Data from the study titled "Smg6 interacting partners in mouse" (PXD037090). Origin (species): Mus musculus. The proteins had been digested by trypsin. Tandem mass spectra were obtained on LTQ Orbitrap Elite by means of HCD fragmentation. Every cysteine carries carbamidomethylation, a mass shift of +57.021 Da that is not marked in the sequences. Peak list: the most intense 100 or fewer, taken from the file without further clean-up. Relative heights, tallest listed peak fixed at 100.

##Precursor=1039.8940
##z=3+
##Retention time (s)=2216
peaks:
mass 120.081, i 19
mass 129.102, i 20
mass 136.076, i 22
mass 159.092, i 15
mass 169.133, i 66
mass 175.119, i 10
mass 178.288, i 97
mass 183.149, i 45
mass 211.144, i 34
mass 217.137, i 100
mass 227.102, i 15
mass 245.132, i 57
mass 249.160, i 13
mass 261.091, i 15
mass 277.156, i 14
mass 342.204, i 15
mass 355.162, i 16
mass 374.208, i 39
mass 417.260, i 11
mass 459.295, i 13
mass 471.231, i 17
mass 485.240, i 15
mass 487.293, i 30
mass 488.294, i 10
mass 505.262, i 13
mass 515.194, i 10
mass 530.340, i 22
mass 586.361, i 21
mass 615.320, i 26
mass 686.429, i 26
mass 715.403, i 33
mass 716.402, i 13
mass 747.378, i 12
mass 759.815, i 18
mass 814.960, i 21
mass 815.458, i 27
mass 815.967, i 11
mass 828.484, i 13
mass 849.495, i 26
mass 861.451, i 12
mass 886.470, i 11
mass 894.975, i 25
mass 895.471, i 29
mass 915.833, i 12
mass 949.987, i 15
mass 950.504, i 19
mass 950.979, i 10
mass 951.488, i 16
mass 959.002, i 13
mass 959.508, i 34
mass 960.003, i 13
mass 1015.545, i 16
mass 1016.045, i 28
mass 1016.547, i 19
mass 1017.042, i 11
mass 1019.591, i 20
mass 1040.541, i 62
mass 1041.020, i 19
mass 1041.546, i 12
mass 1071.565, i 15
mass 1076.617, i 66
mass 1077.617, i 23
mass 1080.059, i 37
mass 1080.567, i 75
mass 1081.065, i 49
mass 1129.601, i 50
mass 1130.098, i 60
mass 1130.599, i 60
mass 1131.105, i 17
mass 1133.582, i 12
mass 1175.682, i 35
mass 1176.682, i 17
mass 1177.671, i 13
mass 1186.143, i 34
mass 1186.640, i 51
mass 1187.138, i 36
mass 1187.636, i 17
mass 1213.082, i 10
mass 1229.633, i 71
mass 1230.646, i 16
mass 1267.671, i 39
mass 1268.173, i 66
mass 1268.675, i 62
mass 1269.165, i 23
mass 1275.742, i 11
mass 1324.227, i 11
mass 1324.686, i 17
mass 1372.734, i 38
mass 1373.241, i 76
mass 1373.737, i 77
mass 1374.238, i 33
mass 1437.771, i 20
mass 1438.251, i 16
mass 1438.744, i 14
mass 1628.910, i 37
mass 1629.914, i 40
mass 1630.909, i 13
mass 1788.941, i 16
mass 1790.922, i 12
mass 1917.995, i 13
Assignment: LMEPIYLVEIQCPEQVVGGIYGVLNRK
How sure: strong
Molecular formula: C141H229N35O40S2
Intensity explained: 70%
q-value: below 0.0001
Protein match: Elongation factor 2 (Eef2, P58252)
Protein positions: 740-766
Species: Mus musculus
Precursor neutral mass: 3116.660 Da
Ion assignments: y1-H2O 129.102 | Y immonium 136.076 | a2 217.137 | b2 245.132 | int(LVE) 342.204 | int(PEQ) 355.162 | int(PIY) 374.208 | y3 417.260 | b4 471.231 | int(PIYL) 487.293 | int(PIYL)+i 488.294 | int(YLVE) 505.262 | int(QCPE) 515.194 | y4 530.340 | int(PIYLV) 586.361 | y6 686.429 | int(PIYLVE) 715.403 | int(PIYLVE)+i 716.402 | b6 747.378 | y15(2+) 814.960 | y15(2+)+i 815.458 | y15(2+)+2i 815.967 | y7 849.495 | y16-NH3(2+) 886.470 | y16(2+) 894.975 | y16(2+)+i 895.471 | y17-H2O(2+) 949.987 | y17-NH3(2+) 950.504 | y17(2+) 959.002 | b8 959.508 | y18(2+) 1015.545 | y18(2+)+i 1016.045 | y18(2+)+2i 1016.547 | y18(2+)+3i 1017.042 | y9 1019.591 | y19-NH3(2+) 1071.565 | y10 1076.617 | y10+i 1077.617 | y19(2+) 1080.059 | y19(2+)+i 1080.567 | y19(2+)+2i 1081.065 | y20(2+) 1129.601 | y20(2+)+i 1130.098 | y20(2+)+2i 1130.599 | y20(2+)+3i 1131.105 | y11 1175.682 | y11+i 1176.682 | y21(2+) 1186.143 | y21(2+)+i 1186.640 | y21(2+)+2i 1187.138 | y21(2+)+3i 1187.636 | y22(2+) 1267.671 | y22(2+)+i 1268.173 | y22(2+)+2i 1268.675 | y23(2+) 1324.227 | y24(2+) 1372.734 | y24(2+)+i 1373.241 | y24(2+)+2i 1373.737 | y24(2+)+3i 1374.238 | y15 1628.910 | y15+i 1629.914 | y15+2i 1630.909 | y16 1788.941